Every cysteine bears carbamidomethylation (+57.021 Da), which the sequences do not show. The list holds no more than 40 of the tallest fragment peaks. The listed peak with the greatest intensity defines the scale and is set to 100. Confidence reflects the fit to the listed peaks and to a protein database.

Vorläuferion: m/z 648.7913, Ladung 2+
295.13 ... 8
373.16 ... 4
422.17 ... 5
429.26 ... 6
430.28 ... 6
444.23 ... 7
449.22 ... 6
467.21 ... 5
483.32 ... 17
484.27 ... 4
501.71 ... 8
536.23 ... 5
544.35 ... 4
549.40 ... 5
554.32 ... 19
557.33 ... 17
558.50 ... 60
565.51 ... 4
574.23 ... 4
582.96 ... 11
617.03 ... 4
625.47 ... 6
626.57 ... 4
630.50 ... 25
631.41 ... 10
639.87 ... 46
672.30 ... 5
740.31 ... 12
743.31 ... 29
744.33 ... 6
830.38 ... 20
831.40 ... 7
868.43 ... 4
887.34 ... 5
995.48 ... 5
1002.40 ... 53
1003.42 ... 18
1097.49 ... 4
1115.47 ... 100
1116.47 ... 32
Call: FPPSQDASGDLY (99%)
Elemental formula: C58H81N13O21; Monoisotopic mass: 1295.5670 Da; Error: +0.8 ppm; Precursor neutral mass: 1295.568 Da; Cleavage: one end was not made by the enzyme; Stretches of unproven order: F1-S4
Labelled peaks:
295.13 y2
467.21 y4
554.32 y5
740.31 y7
868.43 y8
429.26 b4
557.33 b5
672.30 b6
743.31 b7
830.38 b8
887.34 b9
1002.40 b10
1115.47 b11
449.22 y4-H2O
536.23 y5-H2O
1097.49 b11-H2O
639.87 precursor-H2O²⁺
744.33 b7 13C
831.40 b8 13C
1003.42 b10 13C
1116.47 b11 13C

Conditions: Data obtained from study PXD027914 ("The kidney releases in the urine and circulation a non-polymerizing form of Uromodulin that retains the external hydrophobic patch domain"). Organism(s): Homo sapiens. Recorded for this sample: method: Orbitrap Fusion Lumos, chymotrypsin digest, CID. The protease here was chymotrypsin. Dissociation method: CID. The fragment scans are low resolution (about ±0.5 m/z).